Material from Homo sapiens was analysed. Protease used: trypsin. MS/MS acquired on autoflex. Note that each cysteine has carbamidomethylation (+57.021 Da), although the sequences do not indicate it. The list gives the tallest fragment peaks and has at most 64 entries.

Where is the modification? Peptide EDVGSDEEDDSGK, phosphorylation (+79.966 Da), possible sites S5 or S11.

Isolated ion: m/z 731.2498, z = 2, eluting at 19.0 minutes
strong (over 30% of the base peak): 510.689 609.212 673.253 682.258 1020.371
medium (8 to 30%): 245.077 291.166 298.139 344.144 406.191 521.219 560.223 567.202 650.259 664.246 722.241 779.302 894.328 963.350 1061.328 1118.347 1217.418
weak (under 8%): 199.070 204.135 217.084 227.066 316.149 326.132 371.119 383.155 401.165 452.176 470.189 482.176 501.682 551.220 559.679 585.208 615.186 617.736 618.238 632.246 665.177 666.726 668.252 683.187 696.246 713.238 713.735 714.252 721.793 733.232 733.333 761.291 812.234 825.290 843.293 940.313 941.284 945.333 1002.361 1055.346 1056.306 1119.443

Agreement with y6 at 650.259, y7 at 779.302 and y8 at 894.328 is found for S5 but not for S11. The modified residue is S5: EDVGS[Phospho]DEEDDSGK.

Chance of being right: 99%
Identified fragments:
m/z 204.135: y2
m/z 217.084: a2
m/z 227.066: b2-H2O
m/z 245.077: b2
m/z 291.166: y3
m/z 316.149: a3
m/z 326.132: b3-H2O
m/z 344.144: b3
m/z 383.155: b4-H2O
m/z 401.165: b4
m/z 406.191: y4
m/z 470.189: b5-H3PO4
m/z 482.176: y9-H3PO4(2+)
m/z 510.689: y10-H3PO4(2+)
m/z 521.219: y5
m/z 559.679: y10(2+)
m/z 560.223: y11-H3PO4(2+)
m/z 585.208: b6-H3PO4
m/z 609.212: y11(2+)
m/z 617.736: y12-H3PO4(2+)
m/z 618.238: y12-H3PO4(2+) M+1
m/z 632.246: y6-H2O
m/z 650.259: y6
m/z 665.177: b6-H2O
m/z 666.726: y12(2+)
m/z 682.258: p-H3PO4(2+)
m/z 683.187: b6
m/z 714.252: b7-H3PO4
m/z 722.241: p-H2O(2+)
m/z 761.291: y7-H2O
m/z 779.302: y7
m/z 812.234: b7
m/z 843.293: b8-H3PO4
m/z 894.328: y8
m/z 941.284: b8
m/z 963.350: y9-H3PO4
m/z 1020.371: y10-H3PO4
m/z 1056.306: b9
m/z 1061.328: y9
m/z 1118.347: y10
m/z 1119.443: y11-H3PO4
m/z 1217.418: y11